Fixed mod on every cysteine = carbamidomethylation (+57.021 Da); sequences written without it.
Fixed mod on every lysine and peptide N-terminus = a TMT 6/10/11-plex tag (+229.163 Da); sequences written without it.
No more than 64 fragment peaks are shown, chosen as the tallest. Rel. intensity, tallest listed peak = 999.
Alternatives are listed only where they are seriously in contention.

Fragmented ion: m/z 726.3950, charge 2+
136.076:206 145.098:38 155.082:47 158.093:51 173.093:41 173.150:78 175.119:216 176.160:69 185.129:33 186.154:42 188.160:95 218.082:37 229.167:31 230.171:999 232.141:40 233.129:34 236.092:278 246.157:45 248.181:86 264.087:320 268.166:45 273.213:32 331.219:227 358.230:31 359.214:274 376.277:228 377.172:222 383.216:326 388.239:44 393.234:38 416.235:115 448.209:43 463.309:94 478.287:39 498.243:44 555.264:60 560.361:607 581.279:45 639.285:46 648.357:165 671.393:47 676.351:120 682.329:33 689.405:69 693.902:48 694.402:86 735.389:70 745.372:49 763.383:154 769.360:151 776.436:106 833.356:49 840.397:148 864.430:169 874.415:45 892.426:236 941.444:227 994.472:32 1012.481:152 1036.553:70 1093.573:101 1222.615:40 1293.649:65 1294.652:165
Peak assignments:
376.277 → y1 +K
463.309 → y2 +S
560.361 → y3 +P
689.405 → y4 +E
776.436 → y5 +S
1036.553 → y7 +PY
1093.573 → y8 +G
359.214 → b1 +E
416.235 → b2 +G
676.351 → b4 +PY
763.383 → b5 +S
892.426 → b6 +E
671.393 → y4-H2O
745.372 → b5-H2O
874.415 → b6-H2O
331.219 → a1
388.239 → a2
648.357 → a4
735.389 → a5
864.430 → a6
136.076 → immonium Y
230.171 → intact tag
Best match: EGPYSEPSK 0.99
Chemical formula: C59[13C]8H104N12[15N]2O21
Precursor mass error: +3.1 ppm
Bond coverage: 7 of 8
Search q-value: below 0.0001
Protein: PALM2-AKAP2 fusion protein (Pakap, O54931)
Observed mass: 1450.775 Da

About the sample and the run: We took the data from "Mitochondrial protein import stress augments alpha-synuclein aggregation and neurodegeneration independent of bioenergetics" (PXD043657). Sample from Mus musculus. Mouse model of Parkinson disease expressing A53T alpha-synuclein was compared with the same model carrying a mild mitochondrial protein import clogger (Ant1 mutant). Detergent-insoluble fractions of spinal cord were analysed by TMT proteomics to find co-aggregating mitochondrial proteins. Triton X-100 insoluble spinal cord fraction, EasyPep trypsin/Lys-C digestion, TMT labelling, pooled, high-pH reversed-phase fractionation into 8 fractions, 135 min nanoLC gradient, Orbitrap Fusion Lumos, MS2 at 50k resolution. Conditions of this sample: material: spinal cord, Triton X-100 insoluble fraction; extract: 0.5% Triton X-100 insoluble fraction. For digestion, trypsin was used. Analysis was carried out on Orbitrap Fusion Lumos.